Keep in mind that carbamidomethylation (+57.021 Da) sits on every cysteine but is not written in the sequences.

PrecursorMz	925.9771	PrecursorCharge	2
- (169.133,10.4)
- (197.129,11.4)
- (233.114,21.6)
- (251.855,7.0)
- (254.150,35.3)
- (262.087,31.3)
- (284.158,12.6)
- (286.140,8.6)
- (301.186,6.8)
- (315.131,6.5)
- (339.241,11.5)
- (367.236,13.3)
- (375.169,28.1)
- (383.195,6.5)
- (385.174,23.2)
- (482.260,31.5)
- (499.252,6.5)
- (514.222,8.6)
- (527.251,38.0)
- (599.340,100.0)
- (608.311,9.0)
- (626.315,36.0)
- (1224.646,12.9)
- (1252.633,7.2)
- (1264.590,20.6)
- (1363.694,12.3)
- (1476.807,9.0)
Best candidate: AQQEGIPGTEAAVPVGLDV (confidence 0.60); or none of these (confidence 0.40)
Measured neutral mass: 1849.940 Da
Peak labels:
| m/z | ion |
|---|---|
| 233.114 | y2 |
| 254.150 | internal PVG |
| 286.140 | internal GLD |
| 315.131 | internal QEG |
| 367.236 | internal AVPV |
| 385.174 | internal PGTE |
| 482.260 | internal PVGLD |
| 514.222 | b5 |
| 599.340 | y6 |
| 1224.646 | y13 |
| 1252.633 | b13 |

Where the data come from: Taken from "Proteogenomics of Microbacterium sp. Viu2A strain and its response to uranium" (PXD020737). The sample is from Microbacterium sp. Sample conditions: strain: Viu2A. Protease: trypsin. Source instrument: Q Exactive HF.